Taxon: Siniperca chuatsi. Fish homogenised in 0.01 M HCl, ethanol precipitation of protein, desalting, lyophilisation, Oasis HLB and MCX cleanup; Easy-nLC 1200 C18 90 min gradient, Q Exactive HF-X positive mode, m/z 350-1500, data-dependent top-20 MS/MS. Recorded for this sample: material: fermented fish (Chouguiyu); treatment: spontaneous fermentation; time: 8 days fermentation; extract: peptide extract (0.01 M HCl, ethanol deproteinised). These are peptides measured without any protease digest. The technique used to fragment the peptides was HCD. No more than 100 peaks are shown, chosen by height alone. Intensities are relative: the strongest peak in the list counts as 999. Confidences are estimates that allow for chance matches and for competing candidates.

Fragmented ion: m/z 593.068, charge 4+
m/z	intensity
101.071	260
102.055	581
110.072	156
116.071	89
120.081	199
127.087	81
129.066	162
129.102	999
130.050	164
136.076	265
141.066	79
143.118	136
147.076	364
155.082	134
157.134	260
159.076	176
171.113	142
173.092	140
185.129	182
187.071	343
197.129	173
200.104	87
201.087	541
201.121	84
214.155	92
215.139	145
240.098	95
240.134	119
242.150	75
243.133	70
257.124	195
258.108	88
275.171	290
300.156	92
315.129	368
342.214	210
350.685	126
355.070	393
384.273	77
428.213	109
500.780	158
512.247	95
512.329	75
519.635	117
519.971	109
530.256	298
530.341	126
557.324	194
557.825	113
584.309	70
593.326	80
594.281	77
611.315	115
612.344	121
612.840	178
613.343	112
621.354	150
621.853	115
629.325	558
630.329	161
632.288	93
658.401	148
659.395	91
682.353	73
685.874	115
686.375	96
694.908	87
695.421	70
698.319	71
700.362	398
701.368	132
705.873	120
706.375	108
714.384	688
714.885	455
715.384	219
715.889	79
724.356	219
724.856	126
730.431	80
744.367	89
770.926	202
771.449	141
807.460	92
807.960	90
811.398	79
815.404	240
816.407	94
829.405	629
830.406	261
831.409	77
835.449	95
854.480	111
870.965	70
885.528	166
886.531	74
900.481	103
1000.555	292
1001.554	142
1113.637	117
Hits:
#1 KQADSVAELGEQIDNLQRVKQ (prob. 0.99)
Mods: none
Molecular formula: C99H169N31O36
Matched intensity: 57%
Bonds covered: 14 of 20
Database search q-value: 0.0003
Order taken from the database: K1-S5, N15-L16, R18-V19
Peak annotations: 714.384 y12++, 829.405 b8+, 102.055 imm(E), 629.325 b6+, 714.885 y12++ isotope, 700.362 b7+, 315.129 internal QAD, 147.076 y1+, 530.256 b5+, 1000.555 y8+, 275.171 y2+, 830.406 b8+ isotope, 101.071 imm(Q), 715.384 y12++ 2nd isotope, 770.926 y13++, 120.081 b2-H2O++, 557.324 y9++, 612.840 y10-NH3++, 885.528 y7+, 130.050 y1-NH3+, 129.066 y1-H2O+, 630.329 b6+ isotope, 500.780 y8++, 621.354 y10++, 658.401 y5+, 1001.554 y8+ isotope, 701.368 b7+ isotope, 350.685 b7++, 530.341 y4+, 612.344 y10-H2O++, 705.873 y12-NH3++, 240.134 b2-NH3+, 1113.637 y9+, 611.315 b6-H2O+, 621.853 y10++ isotope, 685.874 y11++, 557.825 y9++ isotope, 613.343 y10-NH3++ isotope, 428.213 internal LGEQ, 706.375 y12-NH3++ isotope, 686.375 y11++ isotope, 512.247 b5-H2O+, 835.449 y14++, 300.156 internal VAE, 715.889 y12++ 3rd isotope, 811.398 b8-H2O+, 831.409 b8+ 2nd isotope, 384.273 internal RVK, 512.329 y4-H2O+, 886.531 y7+ isotope, 682.353 b7-H2O+, 870.965 y15++